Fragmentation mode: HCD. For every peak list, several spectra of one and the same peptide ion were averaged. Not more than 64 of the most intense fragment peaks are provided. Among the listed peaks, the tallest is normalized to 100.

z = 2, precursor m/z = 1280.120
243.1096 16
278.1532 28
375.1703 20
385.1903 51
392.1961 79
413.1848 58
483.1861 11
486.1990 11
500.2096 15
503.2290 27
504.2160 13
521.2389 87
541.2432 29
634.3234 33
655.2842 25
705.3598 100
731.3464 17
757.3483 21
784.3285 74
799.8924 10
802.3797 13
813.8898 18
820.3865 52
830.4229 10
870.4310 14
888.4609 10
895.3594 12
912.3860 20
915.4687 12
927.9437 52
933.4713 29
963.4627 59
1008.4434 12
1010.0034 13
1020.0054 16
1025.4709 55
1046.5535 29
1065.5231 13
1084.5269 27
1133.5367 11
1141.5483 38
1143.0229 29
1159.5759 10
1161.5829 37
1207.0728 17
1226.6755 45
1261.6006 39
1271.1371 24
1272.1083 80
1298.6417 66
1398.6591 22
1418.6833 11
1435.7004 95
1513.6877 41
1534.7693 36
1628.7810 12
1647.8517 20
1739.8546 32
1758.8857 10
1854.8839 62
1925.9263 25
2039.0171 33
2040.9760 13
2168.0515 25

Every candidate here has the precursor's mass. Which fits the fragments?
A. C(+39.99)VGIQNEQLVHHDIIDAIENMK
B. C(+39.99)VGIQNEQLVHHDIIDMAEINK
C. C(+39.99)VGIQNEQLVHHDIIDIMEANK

A = C(+39.99)VGIQNEQLVHHDIIDAIENMK. The b and y ion matches total 38 for A, 27 for B and 27 for C.

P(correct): 99%
Identified fragments: y2+ at 278.15; y3+ at 392.20; y4+ at 521.24; y5+ at 634.32; y6+ at 705.36; y7+ at 820.39; y8+ at 933.47; y9+ at 1046.55; y10+ at 1161.58; y11+ at 1298.64; y12+ at 1435.70; y13+ at 1534.77; y14+ at 1647.85; y15++ at 888.46; y17++ at 1010.00; b4+ at 413.18; b5+ at 541.24; b6+ at 655.28; b7+ at 784.33; b8+ at 912.39; b9+ at 1025.47; b11+ at 1261.60; b12+ at 1398.66; b13+ at 1513.69; b13++ at 757.35; b14++ at 813.89; b15+ at 1739.85; b15++ at 870.43; b16+ at 1854.88; b16++ at 927.94; b17+ at 1925.93; b17++ at 963.46; b18+ at 2039.02; b18++ at 1020.01; b19+ at 2168.05; b19++ at 1084.53; b20++ at 1141.55; b21++ at 1207.07; y3-NH3+ at 375.17; y4-H2O+ at 503.23; y4-NH3+ at 504.22; y7-H2O+ at 802.38; y8-H2O+ at 915.47; y12-NH3+ at 1418.68; y15-NH3+ at 1758.89; y18-NH3++ at 1065.52; b8-NH3+ at 895.36; b9-NH3+ at 1008.44; a4+ at 385.19; int. QN at 243.11; int. QNEQ at 500.21